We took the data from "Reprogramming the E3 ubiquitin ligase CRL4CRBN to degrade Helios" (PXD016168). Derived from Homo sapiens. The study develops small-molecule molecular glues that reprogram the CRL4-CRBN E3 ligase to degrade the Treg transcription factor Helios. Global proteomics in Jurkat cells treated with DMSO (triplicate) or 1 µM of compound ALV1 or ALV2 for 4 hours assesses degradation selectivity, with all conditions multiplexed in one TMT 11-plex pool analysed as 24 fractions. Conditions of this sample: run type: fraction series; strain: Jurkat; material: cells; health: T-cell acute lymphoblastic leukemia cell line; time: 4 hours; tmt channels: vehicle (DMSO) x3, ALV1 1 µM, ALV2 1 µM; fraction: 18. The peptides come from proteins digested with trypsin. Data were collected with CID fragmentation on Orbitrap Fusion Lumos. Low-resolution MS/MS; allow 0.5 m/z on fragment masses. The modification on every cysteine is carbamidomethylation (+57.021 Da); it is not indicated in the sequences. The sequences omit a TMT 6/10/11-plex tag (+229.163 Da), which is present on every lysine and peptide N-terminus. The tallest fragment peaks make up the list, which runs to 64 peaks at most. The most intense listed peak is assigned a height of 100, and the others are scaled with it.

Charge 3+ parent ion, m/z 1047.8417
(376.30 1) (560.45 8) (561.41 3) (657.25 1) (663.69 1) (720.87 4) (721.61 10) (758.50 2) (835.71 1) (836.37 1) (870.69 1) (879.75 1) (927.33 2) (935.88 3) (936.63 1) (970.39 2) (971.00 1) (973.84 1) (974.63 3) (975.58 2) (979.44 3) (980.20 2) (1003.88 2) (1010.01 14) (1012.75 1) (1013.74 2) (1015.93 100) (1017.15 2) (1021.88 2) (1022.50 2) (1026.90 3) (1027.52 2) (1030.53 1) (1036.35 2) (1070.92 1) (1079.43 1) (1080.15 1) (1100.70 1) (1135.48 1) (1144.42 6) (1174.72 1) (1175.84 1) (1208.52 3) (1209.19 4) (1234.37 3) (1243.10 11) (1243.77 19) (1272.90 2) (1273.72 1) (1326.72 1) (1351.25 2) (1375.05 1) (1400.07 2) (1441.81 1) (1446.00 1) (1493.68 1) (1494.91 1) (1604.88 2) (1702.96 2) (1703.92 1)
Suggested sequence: DRWPEVSPEDTQSLSLSEES[Phospho]PSK (prob. 0.75); else DRWPEVSPEDTQSLSLS[Phospho]EESPSK (prob. 0.05); else another sequence or form (prob. 0.20)
Observed mass: 3140.503 Da
Fragment ions (first sequence):
y3	560.45
b10^2	720.87
b15^2	979.44
y3+i	561.41
b19^2	1208.52
b14^2	935.88
y7-H3PO4	974.63
y16^2	1021.88
y7-H3PO4+i	975.58